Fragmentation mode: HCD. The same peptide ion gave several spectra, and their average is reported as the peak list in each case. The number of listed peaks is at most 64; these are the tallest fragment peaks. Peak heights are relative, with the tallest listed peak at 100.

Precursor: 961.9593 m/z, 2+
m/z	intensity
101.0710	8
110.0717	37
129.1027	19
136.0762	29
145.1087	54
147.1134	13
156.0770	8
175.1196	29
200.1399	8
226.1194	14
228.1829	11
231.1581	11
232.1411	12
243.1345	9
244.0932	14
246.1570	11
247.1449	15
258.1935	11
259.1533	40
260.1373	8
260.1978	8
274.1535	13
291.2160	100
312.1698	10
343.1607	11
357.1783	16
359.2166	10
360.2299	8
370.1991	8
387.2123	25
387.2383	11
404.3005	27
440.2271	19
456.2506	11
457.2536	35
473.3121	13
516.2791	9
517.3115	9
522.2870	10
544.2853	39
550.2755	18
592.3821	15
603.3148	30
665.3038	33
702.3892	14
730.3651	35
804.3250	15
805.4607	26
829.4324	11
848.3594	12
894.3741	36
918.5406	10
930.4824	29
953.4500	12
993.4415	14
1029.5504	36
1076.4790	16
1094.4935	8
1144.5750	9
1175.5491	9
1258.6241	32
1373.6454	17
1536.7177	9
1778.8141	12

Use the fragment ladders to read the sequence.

Precursor (2+) at m/z 961.9593: neutral mass 1921.904 Da.

Here is the y series, read from the C-terminus and starting from water plus a proton (19.018):
y1 175.1196: +156.1018 = R
y2 232.1411: +57.0215 = G
y4 457.2536: +225.1125 = a gap that fits P + Q (order open)
y5 544.2853: +87.0317 = S
y6 730.3651: +186.0798 = W
y7 829.4324: +99.0673 = V
y8 930.4824: +101.0500 = T
y9 1029.5504: +99.0680 = V
y10 1144.5750: +115.0246 = D
y11 1258.6241: +114.0491 = N
y12 1373.6454: +115.0213 = D
y13 1536.7177: +163.0723 = Y
What is left from the last y ion to MH+: 386.19 = a gap that fits N + Q, after taking off the terminal +144.10 (order open)

b series, N-terminal end first, starting from the mass of a proton (1.007):
b1 259.1533: +258.1460 = N with the terminal +144.10
b2 387.2123: +128.0590 = Q
b3 550.2755: +163.0632 = Y
b4 665.3038: +115.0283 = D
b6 894.3741: +229.0703 = a gap that fits D + N (order open)
b7 993.4415: +99.0674 = V
b8 1094.4935: +101.0520 = T

These singly charged ions give only part of the sequence: (+144.10)-NQYDNDVTVWS[225.1125]GR.

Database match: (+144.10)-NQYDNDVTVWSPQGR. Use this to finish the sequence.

The gap of 225.1125 is PQ, calculated 225.111.
The peptide's calculated mass is 1921.904 Da.

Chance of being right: 99%
Peaks accounted for: 101.0710: immonium Q, 136.0762: immonium Y, 145.1087: whole tag, 175.1196: y(1), 226.1194: PQ internal, 231.1581: a(1), 232.1411: y(2), 259.1533: b(1), 359.2166: a(2), 387.2123: b(2), 440.2271: y(4)-NH3, 457.2536: y(4), 544.2853: y(5), 550.2755: b(3), 665.3038: b(4), 730.3651: y(6), 829.4324: y(7), 894.3741: b(6), 930.4824: y(8), 953.4500: p-NH3^2, 993.4415: b(7), 1029.5504: y(9), 1076.4790: b(8)-H2O, 1094.4935: b(8), 1144.5750: y(10), 1175.5491: b(9)-H2O, 1258.6241: y(11), 1373.6454: y(12), 1536.7177: y(13)